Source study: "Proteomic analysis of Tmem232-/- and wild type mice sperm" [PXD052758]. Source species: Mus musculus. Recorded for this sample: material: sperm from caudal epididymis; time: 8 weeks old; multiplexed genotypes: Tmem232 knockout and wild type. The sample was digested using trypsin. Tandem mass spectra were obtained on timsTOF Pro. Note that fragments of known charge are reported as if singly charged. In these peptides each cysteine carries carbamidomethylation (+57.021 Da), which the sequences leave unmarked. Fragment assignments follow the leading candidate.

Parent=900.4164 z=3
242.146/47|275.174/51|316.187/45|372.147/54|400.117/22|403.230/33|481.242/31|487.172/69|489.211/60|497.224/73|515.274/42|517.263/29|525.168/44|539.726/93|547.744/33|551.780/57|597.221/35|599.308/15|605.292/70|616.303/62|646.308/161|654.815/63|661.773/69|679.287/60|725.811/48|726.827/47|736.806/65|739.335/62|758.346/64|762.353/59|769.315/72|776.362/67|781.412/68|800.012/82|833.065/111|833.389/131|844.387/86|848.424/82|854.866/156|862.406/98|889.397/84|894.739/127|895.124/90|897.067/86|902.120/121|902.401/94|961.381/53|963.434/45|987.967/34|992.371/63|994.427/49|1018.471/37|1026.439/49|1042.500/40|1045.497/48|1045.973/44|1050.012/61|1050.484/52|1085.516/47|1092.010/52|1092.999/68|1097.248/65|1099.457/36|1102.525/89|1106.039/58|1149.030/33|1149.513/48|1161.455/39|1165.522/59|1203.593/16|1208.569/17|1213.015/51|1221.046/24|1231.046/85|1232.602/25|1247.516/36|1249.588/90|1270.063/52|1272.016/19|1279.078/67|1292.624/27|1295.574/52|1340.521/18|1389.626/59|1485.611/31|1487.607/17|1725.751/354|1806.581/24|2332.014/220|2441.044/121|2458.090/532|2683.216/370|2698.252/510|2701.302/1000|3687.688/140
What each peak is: b2 (242.15) | y2 (275.17) | TLT internal (316.19) | y3 (403.23) | b4-H2O (481.24) | b8^2 (497.22) | y4 (517.26) | b9^2 (547.74) | y9^2 (551.78) | y10^2 (616.30) | y5 (646.31) | b11^2 (654.82) | b12-H2O^2 (725.81) | y7-NH3 (844.39) | b14-NH3^2 (854.87) | prec-NH3^3 (894.74) | b16^2 (963.43) | b17-H2O^2 (1018.47) | y9-NH3 (1085.52) | y18-H2O^2 (1092.01) | b19^2 (1149.03) | y19^2 (1165.52) | b20^2 (1213.02) | y20-NH3^2 (1221.05) | b14 (1725.75) | y20-NH3 (2441.04) | y20 (2458.09)
Peptide: LQQENDQHTLTCEQLSQENQQK
Match probability: 99%
PTMs: only the fixed ones; Error: +0.8 ppm; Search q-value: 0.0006; Taxon: Mus musculus; Observed mass: 2698.227 Da; Order not shown by the fragments: L1-Q2, E4-H8, L10-T11, L15-S16, Q21-K22